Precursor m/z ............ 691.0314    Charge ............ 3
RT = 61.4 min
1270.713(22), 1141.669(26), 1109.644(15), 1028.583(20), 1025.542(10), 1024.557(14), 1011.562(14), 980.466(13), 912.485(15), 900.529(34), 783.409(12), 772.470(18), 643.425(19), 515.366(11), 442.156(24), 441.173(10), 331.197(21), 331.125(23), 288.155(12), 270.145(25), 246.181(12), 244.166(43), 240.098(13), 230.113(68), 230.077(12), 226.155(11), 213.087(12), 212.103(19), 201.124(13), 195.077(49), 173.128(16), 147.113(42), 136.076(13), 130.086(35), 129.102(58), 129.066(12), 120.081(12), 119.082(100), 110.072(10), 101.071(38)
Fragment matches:
147.11  y1 +K
246.18  y2 +V
515.37  y4 +RI
643.43  y5 +Q
772.47  y6 +E
900.53  y7 +Q
1028.58  y8 +Q
1141.67  y9 +L
1270.71  y10 +E
230.11  b2 +TQ
129.10  y1-18
130.09  y1-17
1011.56  y8-17
912.49  y15-18(2+)
212.10  b2-18
213.09  b2-17
331.13  internal-TND
101.07  imm Q
Proposed sequence: TQQTNDIELQQEQRIVK, 99%
Modified residues: none
Molecular formula: C86H147N27O32
Precursor error: +0.9 ppm
Protein: Beta-mannosidase (Manba, Q8K2I4)
Residues: 260-276
Species: Mus musculus
Precursor neutral mass: 2070.072 Da

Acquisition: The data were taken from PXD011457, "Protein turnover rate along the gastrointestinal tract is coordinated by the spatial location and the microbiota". Organism: Mus musculus. The sample: fraction: SAX fraction pH 11. Enzyme used for proteolysis: trypsin. Note that fragmentation was by HCD.